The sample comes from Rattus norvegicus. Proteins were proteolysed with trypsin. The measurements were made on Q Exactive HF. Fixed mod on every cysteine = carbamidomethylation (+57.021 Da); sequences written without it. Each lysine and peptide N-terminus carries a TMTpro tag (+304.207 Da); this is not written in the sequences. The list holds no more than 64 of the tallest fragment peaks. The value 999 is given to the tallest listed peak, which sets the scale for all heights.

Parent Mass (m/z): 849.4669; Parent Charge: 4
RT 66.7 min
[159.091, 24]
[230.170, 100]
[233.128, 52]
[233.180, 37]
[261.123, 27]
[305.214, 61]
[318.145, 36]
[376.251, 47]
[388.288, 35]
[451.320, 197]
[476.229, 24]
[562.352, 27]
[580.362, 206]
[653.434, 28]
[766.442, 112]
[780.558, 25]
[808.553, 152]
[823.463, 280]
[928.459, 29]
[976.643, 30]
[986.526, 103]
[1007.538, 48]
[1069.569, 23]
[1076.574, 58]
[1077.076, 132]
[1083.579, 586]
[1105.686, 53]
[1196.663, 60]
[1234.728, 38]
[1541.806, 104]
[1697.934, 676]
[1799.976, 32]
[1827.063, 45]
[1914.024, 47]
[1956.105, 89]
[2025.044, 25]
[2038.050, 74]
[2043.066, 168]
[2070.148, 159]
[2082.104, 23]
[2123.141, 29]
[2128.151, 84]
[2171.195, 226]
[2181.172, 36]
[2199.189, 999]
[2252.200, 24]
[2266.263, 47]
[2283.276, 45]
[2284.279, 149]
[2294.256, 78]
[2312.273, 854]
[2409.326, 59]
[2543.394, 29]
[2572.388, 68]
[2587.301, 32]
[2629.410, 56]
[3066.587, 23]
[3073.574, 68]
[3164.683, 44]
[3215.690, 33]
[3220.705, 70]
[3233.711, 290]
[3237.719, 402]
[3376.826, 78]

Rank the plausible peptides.
#1 AKPAEECKENELPYGWEK (confidence 99%)

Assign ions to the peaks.
b11	2199.189
b12	2312.273
precursor^2+	1697.934
y6	1083.579
y4	823.463
a11	2171.195
y2	580.362
y1	451.320
b10	2070.148
b2	808.553
a12	2284.279
y3	766.442
y5	986.526
b9	1956.105
b12-H2O	2294.256
b14	2572.388
intact tag	305.214
y7	1196.663
b13	2409.326
b15	2629.410
b5	1105.686
internal PY-CO	233.128
b1	376.251
b8	1827.063
b6	1234.728
b11-H2O	2181.172
internal PYG	318.145
y16	2587.301
b4	976.643
y2-H2O	562.352
internal PY	261.123
a2	780.558
imm. W	159.091